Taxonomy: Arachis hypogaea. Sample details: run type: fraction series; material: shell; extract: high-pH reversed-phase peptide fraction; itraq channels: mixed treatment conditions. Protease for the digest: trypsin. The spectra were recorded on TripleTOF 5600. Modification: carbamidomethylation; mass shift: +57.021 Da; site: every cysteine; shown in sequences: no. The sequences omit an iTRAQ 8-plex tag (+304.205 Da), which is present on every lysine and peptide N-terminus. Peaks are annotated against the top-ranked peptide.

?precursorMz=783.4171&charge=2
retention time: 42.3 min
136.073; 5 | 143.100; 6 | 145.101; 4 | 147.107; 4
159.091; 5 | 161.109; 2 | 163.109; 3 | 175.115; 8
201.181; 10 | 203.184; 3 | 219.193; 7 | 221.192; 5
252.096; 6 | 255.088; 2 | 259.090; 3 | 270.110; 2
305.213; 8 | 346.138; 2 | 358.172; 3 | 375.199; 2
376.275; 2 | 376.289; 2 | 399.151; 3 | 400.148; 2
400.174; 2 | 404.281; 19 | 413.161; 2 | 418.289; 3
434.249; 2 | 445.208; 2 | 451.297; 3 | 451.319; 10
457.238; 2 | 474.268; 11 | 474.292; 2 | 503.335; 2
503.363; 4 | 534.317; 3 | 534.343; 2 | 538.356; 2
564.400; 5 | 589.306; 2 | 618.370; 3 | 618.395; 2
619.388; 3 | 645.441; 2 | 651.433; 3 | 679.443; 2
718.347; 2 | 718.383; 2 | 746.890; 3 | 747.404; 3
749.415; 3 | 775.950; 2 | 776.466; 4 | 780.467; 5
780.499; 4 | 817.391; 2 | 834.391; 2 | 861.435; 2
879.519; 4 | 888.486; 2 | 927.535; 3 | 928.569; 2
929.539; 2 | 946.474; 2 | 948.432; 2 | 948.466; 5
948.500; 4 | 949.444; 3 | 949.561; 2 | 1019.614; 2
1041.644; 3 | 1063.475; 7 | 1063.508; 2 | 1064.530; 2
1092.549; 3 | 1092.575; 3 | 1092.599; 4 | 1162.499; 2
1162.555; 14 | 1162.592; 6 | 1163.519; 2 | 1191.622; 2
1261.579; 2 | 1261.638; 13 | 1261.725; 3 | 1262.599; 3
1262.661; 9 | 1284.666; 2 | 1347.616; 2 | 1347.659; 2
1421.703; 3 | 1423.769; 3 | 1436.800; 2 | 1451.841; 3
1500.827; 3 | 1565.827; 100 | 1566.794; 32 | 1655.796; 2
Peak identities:
  375.199 y3
  474.268 y4
  718.347 y6
  817.391 y7
  948.432 y8
  1063.475 y9
  1162.555 y10
  404.281 b1
  618.370 b3
  749.415 b4
  1092.549 b7
  1191.622 b8
  1262.661 b9
  358.172 y3-NH3
  457.238 y4-NH3
  376.289 a1
  305.213 whole tag
Proposed peptides: {"VVDMVEDVAER": "near certain"}
Calculated mass: 1564.8074 Da
Precursor error: +7.8 ppm
Bond coverage: 8 of 10
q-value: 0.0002
Measured neutral mass: 1564.820 Da
Stretches of unproven order: E6-D7, E10-R11